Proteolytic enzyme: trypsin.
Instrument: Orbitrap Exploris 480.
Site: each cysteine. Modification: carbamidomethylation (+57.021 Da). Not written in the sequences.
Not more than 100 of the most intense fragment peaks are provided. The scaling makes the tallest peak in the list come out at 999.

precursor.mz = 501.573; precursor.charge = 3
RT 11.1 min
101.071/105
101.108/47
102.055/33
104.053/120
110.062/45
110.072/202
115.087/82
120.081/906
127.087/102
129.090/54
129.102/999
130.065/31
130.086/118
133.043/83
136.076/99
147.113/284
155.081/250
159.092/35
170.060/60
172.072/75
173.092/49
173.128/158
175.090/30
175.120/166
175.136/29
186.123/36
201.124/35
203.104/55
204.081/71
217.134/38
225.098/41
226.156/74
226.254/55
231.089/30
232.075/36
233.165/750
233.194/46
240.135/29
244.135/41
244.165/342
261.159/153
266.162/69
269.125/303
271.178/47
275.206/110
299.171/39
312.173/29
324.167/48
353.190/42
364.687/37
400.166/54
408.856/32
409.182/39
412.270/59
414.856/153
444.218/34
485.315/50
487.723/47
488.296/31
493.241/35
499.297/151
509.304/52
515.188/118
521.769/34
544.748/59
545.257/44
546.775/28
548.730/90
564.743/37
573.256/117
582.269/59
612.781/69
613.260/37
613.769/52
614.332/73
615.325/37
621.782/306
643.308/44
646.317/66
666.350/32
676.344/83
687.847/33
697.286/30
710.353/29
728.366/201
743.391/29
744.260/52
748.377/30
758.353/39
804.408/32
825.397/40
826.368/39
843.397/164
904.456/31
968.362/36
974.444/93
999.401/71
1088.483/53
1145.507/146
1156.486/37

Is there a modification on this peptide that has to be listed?
Yes, the peptide carries deamidation on N9.

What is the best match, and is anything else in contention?
IFPGNMDNN[+0.9840]SHKK
Probability: 95%

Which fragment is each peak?
y1 = 147.11, y2 = 275.21, y3 = 412.27, y4 = 499.30, y5 = 614.33, y6 = 728.37, y6²⁺ = 364.69, y7 = 843.40, y8 = 974.44, y8²⁺ = 487.72, y9 = 1088.48, y9²⁺ = 544.75, y10 = 1145.51, y10²⁺ = 573.26, y11²⁺ = 621.78, y11³⁺ = 414.86, b2 = 261.16, y1-H2O = 129.10, y1-NH3 = 130.09, y6-H2O = 710.35, y7-H2O = 825.40, y7-NH3 = 826.37, y10-NH3²⁺ = 564.74, y11-H2O²⁺ = 612.78, y11-NH3²⁺ = 613.26, a2 = 233.17, PG-CO internal = 127.09, PG internal = 155.08, GN internal = 172.07, SH internal = 225.10, HK internal = 266.16, PGN internal = 269.13, PGNM internal = 400.17, imm. K = 101.11, imm. M = 104.05, imm. H = 110.07, imm. F = 120.08